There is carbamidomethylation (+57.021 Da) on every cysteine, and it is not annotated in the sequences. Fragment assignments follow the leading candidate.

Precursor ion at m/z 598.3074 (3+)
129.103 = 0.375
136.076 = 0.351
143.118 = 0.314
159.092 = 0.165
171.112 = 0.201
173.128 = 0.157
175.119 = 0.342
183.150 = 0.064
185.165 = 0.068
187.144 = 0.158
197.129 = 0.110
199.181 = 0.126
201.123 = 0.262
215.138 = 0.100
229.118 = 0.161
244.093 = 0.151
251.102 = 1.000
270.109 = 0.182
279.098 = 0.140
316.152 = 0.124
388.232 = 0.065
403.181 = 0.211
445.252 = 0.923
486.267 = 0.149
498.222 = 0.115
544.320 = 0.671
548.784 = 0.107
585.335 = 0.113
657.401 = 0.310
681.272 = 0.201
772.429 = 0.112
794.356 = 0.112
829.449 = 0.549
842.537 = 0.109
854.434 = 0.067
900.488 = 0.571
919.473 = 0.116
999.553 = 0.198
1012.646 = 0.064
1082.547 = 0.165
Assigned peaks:
251.102 → a2
445.252 → y4
544.320 → y5
900.488 → y9
829.449 → y8
136.076 → Imm-Y
175.119 → y1
143.118 → internal-VA-CO
657.401 → y6
201.123 → internal-SL
403.181 → internal-SSLD
681.272 → b6
171.112 → internal-VA
999.553 → y10
229.118 → internal-LD
173.128 → internal-SL-CO
244.093 → internal-AGD
279.098 → b2
316.152 → internal-SLD
772.429 → y7
794.356 → b7
388.232 → y3
Top candidate: DYSSLDIVAGDLVGNVR (high)
Molecular formula: C77H125N21O28; Monoisotopic mass: 1791.9003 Da; Precursor mass error: +0.0 ppm; Explained intensity: 75%; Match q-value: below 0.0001; Protein match: Peptidase, M13 (Neprilysin) family (MXAN_3160, Q1D7L0); Order taken from the database: D1-Y2, S3-D6, N15-V16

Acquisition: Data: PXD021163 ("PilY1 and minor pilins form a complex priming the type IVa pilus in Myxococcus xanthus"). The analysed material came from Myxococcus xanthus DK 1622. Cells lysed in 2% SLS at 95 °C, reduced (TCEP), alkylated (iodoacetamide), acetone precipitated, trypsin digested, C18 desalted; nanoLC C18 120 min gradient on Q Exactive Plus, data-dependent MS/MS, label-free quantification (iBAQ). The sample: strain: DK1622 derivative. Protein digestion was performed with trypsin.